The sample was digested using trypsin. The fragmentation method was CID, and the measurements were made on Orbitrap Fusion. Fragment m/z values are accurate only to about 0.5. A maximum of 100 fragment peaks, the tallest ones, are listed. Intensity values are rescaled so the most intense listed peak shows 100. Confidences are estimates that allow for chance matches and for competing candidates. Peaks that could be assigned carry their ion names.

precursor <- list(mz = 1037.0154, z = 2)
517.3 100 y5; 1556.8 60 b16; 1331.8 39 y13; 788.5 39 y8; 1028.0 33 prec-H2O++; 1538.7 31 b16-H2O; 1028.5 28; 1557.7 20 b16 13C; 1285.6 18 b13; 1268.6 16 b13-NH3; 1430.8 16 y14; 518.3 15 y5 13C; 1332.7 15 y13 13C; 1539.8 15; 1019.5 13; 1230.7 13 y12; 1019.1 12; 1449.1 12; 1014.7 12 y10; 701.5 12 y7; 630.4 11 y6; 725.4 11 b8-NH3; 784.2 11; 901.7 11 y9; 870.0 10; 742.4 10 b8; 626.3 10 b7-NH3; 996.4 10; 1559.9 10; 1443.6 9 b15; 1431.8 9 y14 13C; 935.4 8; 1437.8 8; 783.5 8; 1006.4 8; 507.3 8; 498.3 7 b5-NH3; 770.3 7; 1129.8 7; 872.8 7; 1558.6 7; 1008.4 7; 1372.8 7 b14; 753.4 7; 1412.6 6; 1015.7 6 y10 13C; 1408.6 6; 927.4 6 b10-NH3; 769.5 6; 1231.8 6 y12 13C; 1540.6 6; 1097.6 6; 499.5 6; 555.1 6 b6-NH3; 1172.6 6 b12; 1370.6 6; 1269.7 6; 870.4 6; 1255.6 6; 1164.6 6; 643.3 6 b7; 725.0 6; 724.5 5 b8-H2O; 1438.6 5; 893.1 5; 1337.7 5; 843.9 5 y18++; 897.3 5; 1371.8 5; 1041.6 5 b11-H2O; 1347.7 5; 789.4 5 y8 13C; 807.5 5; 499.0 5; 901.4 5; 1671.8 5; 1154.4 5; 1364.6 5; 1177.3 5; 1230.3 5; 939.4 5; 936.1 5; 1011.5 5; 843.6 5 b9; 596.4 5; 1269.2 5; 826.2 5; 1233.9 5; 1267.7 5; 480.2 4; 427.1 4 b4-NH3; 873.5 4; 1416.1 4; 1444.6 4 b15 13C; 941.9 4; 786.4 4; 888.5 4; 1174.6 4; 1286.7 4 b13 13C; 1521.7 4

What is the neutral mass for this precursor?
2072.016 Da. Working: subtract the proton mass 1.00728 from the m/z, then multiply by 2.

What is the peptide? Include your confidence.
QEEGAGAVTTDLLSAIPEGSK
Confidence: 0.99